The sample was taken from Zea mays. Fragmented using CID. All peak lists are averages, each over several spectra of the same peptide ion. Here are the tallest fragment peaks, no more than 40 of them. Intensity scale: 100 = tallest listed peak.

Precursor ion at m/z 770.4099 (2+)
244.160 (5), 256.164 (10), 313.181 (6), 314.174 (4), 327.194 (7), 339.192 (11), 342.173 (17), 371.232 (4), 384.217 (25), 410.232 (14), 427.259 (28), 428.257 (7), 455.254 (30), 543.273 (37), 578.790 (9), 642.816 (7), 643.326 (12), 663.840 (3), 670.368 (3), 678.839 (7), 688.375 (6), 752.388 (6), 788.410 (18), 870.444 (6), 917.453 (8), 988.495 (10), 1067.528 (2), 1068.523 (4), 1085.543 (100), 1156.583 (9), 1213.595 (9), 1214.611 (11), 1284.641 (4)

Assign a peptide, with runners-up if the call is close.
LAAAGAPAETTSAGVPR 99%

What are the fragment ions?
b(3) = 256.164; b(4) = 327.194; y(3) = 371.232; b(5) = 384.217; a(6) = 427.259; y(4) = 428.257; b(6) = 455.254; y(11)^2+ = 543.273; y(12)^2+ = 578.790; y(14)^2+ = 642.816; b(9) = 752.388; y(8) = 788.410; y(9) = 917.453; y(10) = 988.495; y(11)-H2O = 1067.528; y(11)-NH3 = 1068.523; y(11) = 1085.543; y(12) = 1156.583; y(13) = 1213.595; y(13) isotope = 1214.611; y(14) = 1284.641

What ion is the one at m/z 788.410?
The signal at m/z 788.410 corresponds to y(8), namely the last 8 residues (TTSAGVPR), charge 1+.

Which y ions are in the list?
y3, y4, y8, y9, y10, y11, y12, y13 and y14.

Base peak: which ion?
At m/z 1085.543 the ion is y(11), which denotes the last 11 residues (PAETTSAGVPR), charge 1+.